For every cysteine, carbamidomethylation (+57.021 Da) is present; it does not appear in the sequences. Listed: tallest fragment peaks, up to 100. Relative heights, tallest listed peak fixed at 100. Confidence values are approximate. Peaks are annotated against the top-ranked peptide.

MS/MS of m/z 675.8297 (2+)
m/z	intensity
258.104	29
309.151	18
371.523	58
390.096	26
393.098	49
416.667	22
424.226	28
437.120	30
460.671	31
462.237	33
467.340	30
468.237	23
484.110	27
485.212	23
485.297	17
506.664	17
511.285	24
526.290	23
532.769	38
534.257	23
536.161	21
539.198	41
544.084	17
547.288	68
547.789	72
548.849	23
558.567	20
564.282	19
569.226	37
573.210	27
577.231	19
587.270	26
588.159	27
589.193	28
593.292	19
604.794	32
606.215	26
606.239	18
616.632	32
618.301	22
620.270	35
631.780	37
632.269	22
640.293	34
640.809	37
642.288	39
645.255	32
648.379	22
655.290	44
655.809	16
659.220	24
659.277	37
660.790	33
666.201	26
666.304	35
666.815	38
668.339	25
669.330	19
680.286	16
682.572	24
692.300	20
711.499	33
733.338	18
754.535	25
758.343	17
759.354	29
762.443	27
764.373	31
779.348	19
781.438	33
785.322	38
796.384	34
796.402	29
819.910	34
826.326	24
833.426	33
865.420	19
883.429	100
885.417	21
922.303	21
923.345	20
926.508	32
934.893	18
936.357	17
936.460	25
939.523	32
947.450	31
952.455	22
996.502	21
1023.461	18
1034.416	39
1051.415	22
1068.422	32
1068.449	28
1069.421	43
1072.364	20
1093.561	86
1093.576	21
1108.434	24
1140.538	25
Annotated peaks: y5 = 668.339, y6 = 796.402, y7 = 883.429, y8 = 996.502, y9 = 1093.576, y9++ = 547.288, y10++ = 604.794, b3 = 258.104, b5 = 468.237, y7-H2O = 865.420, b7-NH3 = 666.304, b8-NH3 = 826.326, y9++ 13C = 547.789
Proposed peptides: {"AADPISQCFTLK": "90%"}
Intensity explained: 17%
Bonds covered: 6 of 11
Residues whose order the peaks leave open: C8-K12

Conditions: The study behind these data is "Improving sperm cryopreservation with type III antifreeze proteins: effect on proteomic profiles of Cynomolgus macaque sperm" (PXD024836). The peptides result from digestion with trypsin. MS instrument: timsTOF Pro.